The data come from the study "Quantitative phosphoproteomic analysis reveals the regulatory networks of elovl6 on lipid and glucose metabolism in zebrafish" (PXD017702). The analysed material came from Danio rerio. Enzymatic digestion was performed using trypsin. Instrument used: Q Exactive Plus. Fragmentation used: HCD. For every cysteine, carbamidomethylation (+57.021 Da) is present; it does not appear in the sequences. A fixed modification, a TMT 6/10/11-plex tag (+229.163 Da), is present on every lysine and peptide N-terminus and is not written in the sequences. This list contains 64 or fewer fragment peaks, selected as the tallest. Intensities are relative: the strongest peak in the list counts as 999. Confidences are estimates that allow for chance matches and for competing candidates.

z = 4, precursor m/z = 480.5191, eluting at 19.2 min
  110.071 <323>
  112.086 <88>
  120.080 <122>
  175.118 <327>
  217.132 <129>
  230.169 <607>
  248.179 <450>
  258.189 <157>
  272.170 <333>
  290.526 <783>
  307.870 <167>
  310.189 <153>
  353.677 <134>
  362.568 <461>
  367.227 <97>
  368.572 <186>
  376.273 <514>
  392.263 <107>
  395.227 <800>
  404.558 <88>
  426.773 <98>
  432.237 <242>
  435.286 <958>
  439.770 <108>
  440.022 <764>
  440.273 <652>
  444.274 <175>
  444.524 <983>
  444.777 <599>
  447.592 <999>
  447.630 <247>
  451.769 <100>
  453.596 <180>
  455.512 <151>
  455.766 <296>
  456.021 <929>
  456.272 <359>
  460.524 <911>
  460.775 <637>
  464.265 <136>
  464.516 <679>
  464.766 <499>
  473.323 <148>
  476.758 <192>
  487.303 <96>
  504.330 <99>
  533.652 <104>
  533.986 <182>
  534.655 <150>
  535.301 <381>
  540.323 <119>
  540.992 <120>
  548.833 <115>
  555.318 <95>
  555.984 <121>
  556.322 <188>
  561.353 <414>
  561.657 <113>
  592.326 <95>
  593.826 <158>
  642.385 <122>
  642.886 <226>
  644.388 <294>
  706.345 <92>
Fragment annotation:
m/z 112.086: immonium R-17
m/z 120.080: immonium F
m/z 230.169: tag ion
m/z 376.273: y1
m/z 392.263: b3-17^2
m/z 404.558: b6^3
m/z 435.286: b4-98^2
m/z 456.021: p-98^4
m/z 456.272: p-98^4 iso1
m/z 464.516: p-64^4
m/z 464.766: p-64^4 iso1
m/z 476.758: y6^2
m/z 487.303: y2-17
m/z 504.330: y2
m/z 561.353: y3
m/z 644.388: y4-64
Match: GRKS[Phospho]PFM[Oxidation]GQK
Match probability: 0.99
Modifications: phosphorylation on S4 and oxidation on M7
Formula: C73[13C]12H143N19[15N]3O23PS
Calculated monoisotopic mass: 1918.0468 Da
Backbone bonds with an ion: 5 of 9
Organism: Danio rerio
Precursor neutral mass: 1918.047 Da